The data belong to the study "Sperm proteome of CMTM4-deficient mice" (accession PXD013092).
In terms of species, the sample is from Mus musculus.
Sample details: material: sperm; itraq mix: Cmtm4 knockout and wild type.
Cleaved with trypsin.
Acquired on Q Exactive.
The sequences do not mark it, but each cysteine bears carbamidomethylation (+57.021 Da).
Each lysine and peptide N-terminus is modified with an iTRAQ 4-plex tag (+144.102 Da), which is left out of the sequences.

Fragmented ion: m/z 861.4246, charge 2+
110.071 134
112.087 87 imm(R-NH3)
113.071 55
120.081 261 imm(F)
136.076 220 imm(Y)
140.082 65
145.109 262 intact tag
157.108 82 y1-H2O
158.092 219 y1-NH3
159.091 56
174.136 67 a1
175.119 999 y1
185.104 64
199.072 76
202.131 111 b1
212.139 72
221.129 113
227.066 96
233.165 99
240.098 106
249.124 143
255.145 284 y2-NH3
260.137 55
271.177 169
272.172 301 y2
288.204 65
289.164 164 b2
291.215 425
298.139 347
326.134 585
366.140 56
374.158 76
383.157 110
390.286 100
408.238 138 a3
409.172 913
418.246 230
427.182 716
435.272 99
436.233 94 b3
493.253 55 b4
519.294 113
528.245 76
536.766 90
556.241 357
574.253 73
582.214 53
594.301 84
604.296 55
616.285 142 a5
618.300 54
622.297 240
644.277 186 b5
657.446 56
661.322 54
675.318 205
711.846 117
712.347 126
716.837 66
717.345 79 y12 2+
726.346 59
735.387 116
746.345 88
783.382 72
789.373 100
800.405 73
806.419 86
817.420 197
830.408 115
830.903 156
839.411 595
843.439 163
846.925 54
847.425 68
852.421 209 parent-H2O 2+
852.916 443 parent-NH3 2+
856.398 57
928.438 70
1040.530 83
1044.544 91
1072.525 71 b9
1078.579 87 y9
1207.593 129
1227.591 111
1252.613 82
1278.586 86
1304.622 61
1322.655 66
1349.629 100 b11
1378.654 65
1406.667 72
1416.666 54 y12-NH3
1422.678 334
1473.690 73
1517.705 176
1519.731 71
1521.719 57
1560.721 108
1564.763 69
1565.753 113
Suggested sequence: GSFGELALMYNTPR with a sodium ion in place of a proton (+21.982 Da) (unlocalised) [0.90]
Observed mass: 1720.835 Da